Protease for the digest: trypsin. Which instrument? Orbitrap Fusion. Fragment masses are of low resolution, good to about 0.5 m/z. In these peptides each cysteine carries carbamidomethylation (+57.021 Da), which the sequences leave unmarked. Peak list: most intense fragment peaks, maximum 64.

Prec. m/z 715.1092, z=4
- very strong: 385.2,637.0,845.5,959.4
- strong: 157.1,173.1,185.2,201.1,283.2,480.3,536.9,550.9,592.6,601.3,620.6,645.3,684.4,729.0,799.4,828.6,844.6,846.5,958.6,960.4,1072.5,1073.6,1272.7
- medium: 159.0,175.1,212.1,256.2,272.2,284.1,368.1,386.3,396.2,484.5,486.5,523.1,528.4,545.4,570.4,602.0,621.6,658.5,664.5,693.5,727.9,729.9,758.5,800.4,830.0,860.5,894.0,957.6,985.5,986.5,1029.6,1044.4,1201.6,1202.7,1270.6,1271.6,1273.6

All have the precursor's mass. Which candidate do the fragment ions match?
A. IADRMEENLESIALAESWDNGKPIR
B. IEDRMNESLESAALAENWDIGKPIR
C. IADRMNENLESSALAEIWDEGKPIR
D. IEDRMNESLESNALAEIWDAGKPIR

Option A. Ion matches (b and y): 22 for A, 5 for B, 12 for C and 9 for D.

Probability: 0.99
Fragment ions: 157.1 is a(2) or y(1)-H2O; 159.0 is W immonium; 175.1 is y(1); 185.2 is b(2); 272.2 is a(3); 368.1 is y(3)-NH3; 385.2 is y(3); 386.3 is y(3) 13C; 480.3 is b(8)²⁺; 486.5 is y(13)³⁺; 536.9 is b(9)²⁺ or y(9)²⁺; 570.4 is y(5); 601.3 is b(10)²⁺ or y(10)²⁺; 637.0 is y(11)²⁺; 645.3 is b(11)²⁺; 684.4 is y(6); 693.5 is y(12)²⁺; 727.9 is b(13)-H2O²⁺; 729.0 is y(13)²⁺; 799.4 is y(7); 800.4 is y(7) 13C; 828.6 is y(15)²⁺ or b(15)²⁺; 845.5 is b(7); 846.5 is b(7) 13C; 959.4 is b(8); 960.4 is b(8) 13C; 985.5 is y(8); 1072.5 is y(9) or b(9); 1201.6 is y(10) or b(10); 1270.6 is b(11)-H2O or y(22)-H2O²⁺; 1272.7 is y(11); 1273.6 is y(11) 13C